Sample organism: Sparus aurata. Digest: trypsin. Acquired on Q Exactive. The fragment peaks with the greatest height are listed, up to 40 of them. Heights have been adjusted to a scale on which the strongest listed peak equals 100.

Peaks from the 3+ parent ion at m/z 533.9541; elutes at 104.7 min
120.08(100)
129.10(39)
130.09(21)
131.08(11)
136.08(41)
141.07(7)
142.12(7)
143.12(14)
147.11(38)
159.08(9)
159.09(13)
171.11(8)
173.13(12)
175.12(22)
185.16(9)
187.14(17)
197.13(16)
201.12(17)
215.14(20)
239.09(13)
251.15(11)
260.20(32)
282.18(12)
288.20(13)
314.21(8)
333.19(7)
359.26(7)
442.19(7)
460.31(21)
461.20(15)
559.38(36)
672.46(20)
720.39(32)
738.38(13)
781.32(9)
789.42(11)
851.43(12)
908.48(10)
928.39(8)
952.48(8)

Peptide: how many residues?
14 residues long.

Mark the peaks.
y1: 147.11
y2: 260.20
y3: 359.26
y4: 460.31
y5: 559.38
y6: 672.46
b7: 781.32
b8: 928.39
y1-18: 129.10
y1-17: 130.09
int. VT-28: 173.13
int. VT: 201.12
int. LVT: 314.21
immonium F: 120.08

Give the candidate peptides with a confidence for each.
KHDNGDNFLVTVLK [99%]

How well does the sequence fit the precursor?
Calc. m/z 533.9545, error -0.7 ppm.

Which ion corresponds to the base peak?
Peak m/z 120.08 -> immonium F: the immonium ion of phenylalanine.

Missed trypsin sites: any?
Cleavage was missed after K1, for a total of 1.

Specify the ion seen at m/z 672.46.
Assignment for m/z 672.46: y6, i.e. the last 6 residues (LVTVLK), charge 1+.